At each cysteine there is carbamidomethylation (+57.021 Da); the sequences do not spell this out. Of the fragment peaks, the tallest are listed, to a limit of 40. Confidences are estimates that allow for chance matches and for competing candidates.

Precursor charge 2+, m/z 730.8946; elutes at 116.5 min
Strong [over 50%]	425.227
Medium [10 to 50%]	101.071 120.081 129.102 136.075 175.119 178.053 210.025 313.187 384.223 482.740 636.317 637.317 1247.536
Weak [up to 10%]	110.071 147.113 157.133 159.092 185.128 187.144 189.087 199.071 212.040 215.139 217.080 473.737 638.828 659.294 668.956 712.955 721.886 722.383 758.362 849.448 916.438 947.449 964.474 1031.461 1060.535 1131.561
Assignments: [(175.119, "y1 +R"), (849.448, "y7"), (425.227, "y7²⁺"), (964.474, "y8 +N[Deamidated]"), (482.740, "y8²⁺"), (638.828, "y11²⁺ +QAL"), (185.128, "b2 +AI"), (313.187, "b3 +Q"), (384.223, "b4 +A"), (947.449, "y8-NH3"), (1060.535, "y9-NH3"), (1131.561, "y10-NH3"), (157.133, "a2"), (721.886, "precursor-H2O²⁺"), (722.383, "precursor-NH3²⁺"), (101.071, "Imm-Q"), (120.081, "Imm-F"), (159.092, "Imm-W")]
Best match: AIQALN[Deamidated]GRWFAGR
Probability correct: 99%
Mods: deamidation on N6
Elemental formula: C66H101N21O17
Calculated monoisotopic mass: 1459.7684 Da
Error: +4.3 ppm
Explained intensity: 58%
Backbone bonds with an ion: 6 of 12
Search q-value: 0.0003

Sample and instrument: The study's record names Homo sapiens and Mus musculus. The proteins underwent trypsin digestion. Instrument | Q Exactive.